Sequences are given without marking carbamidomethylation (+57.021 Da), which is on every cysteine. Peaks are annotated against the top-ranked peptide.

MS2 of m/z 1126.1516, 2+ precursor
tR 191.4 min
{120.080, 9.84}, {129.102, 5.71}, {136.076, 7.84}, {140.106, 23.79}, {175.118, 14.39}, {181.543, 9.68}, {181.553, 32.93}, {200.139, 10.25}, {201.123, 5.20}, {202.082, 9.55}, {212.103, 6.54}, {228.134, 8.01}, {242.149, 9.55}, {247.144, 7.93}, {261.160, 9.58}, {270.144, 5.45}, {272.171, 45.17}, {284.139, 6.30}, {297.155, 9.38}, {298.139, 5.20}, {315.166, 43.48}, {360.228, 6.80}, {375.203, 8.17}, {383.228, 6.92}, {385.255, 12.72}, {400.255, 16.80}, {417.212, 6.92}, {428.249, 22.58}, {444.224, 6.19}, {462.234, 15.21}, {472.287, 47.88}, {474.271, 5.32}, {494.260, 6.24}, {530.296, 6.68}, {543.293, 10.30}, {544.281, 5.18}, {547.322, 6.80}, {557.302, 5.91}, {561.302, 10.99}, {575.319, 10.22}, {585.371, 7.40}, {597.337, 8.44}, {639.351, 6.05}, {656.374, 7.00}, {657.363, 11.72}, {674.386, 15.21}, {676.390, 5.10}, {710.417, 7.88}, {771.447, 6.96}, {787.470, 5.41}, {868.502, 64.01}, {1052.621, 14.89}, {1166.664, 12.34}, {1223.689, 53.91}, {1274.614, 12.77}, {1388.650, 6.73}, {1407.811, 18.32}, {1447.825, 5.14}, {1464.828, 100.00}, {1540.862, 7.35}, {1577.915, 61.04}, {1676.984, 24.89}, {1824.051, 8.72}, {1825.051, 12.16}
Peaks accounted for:
| m/z | ion |
|---|---|
| 175.12 | y1 |
| 272.17 | y2 |
| 385.26 | y3 |
| 472.29 | y4 |
| 585.37 | y5 |
| 771.45 | y6 |
| 868.50 | y7 |
| 1052.62 | y8 |
| 1166.66 | y9 |
| 1223.69 | y10 |
| 1407.81 | y11 |
| 1464.83 | y12 |
| 1577.92 | y13 |
| 1676.98 | y14 |
| 1824.05 | y15 |
| 201.12 | b2 |
| 315.17 | b3 |
| 428.25 | b4 |
| 575.32 | b5 |
| 674.39 | b6 |
| 787.47 | b7 |
| 297.16 | b3-H2O |
| 298.14 | b3-NH3 |
| 557.30 | b5-H2O |
| 656.37 | b6-H2O |
| 657.36 | b6-NH3 |
| 400.26 | a4 |
| 547.32 | a5 |
| 200.14 | internal-NI-CO |
| 202.08 | internal-SN |
| 228.13 | internal-NI |
| 242.15 | internal-GK(+56.03) |
| 247.14 | internal-FV |
| 261.16 | internal-IF |
| 284.14 | internal-PW |
| 360.23 | internal-IFV |
| 375.20 | internal-NIF |
| 462.23 | internal-SNIF |
| 474.27 | internal-NIFV |
| 597.34 | internal-PWISL |
| 120.08 | Imm-F |
| 1825.05 | y15 isotope |
ID: LSNIFVIGK(+56.03)GNK(+56.03)PWISLPR
Confidence: 90%
Elemental formula: C107H171N27O26; Precursor mass error: -0.1 ppm; Share of listed intensity explained: 79%; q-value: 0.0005; Source protein: Small ribosomal subunit protein eS4, X isoform (RPS4X, P62701); Taxon: Homo sapiens

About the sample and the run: The study covers Escherichia coli and Homo sapiens. Live, formaldehyde-fixed or fixed+permeabilized A549 cells labeled with 1 mM NHS ester for 30 min, Tris-quenched, formaldehyde reversed by boiling, SP3 cleanup, trypsin digest, C18 ZipTip; nanoLC C18 50 cm, Orbitrap Eclipse DDA stepped HCD. For digestion, trypsin was used. These are HCD spectra acquired on Orbitrap Eclipse.